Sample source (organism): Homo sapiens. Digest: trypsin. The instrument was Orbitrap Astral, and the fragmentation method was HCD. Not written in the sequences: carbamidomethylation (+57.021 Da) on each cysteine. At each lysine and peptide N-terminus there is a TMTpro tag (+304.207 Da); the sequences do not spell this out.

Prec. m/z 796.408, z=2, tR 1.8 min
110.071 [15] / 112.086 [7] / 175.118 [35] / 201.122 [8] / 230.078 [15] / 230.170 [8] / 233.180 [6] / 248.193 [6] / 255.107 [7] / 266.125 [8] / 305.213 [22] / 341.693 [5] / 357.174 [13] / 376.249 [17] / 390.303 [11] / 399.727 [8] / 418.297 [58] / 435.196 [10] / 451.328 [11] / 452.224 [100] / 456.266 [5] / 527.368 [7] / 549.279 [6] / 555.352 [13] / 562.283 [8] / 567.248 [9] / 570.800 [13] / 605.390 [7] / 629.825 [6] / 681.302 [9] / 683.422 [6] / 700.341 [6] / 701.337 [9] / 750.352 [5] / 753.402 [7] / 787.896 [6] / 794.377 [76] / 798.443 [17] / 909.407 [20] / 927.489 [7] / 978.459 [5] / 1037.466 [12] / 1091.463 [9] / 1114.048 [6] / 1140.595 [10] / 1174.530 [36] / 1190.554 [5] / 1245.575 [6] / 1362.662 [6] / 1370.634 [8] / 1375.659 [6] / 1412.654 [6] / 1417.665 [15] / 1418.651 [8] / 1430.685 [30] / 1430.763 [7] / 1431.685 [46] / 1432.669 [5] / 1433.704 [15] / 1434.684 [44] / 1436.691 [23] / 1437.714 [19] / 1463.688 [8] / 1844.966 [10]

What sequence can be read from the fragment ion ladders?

Precursor m/z 796.408 at 2+ works out to 1590.801 Da neutral mass.

y series | from C-terminus | start H2O + H+ (19.018):
y1 175.118: +156.100 = R
y3 452.224: +277.106 = possibly N + Y (order not shown)
y4 567.248: +115.024 = D
y5 681.302: +114.054 = N
y6 794.377: +113.075 = L/I
y7 909.407: +115.030 = D
y8 1037.466: +128.059 = Q
y9 1174.530: +137.064 = H
Whole peptide (MH+) minus the last y ion: 417.28 = L/I with the terminal +304.21

b series (read from the N-terminus; start 1.007, a proton):
b1 418.297: +417.290 = L/I with the terminal +304.21
b2 555.352: +137.055 = H
b3 683.422: +128.070 = Q
b4 798.443: +115.021 = D
b ion 1140.595: +342.152 = an unread stretch
MH+ minus water minus the last b ion: 433.20 = an unread stretch

That gives LHQDLND[277.106]R; these steps do not settle the rest. L stands for leucine or isoleucine, which have the same mass.

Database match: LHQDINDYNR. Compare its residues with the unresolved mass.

YN weighs 277.106, for the gap of 277.106.
Whole peptide: calculated 1590.808 Da, measured 1590.801.

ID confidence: near certain
Ion assignments:
immonium H 110.071
immonium R-17 112.086
y1 175.118
ND internal 230.078
HQ internal 266.125
cleaved tag 305.213
QDI internal 357.174
a1 390.303
b1 418.297
y3-17 435.196
y3 452.224
b5^2 456.266
a2 527.368
b2 555.352
b7-17^2 562.283
y4 567.248
b7^2 570.800
y5 681.302
b3 683.422
b9-18^2 700.341
precursor-17^2 787.896
y6 794.377
b4 798.443
y7 909.407
y8 1037.466
b7 1140.595
y9 1174.530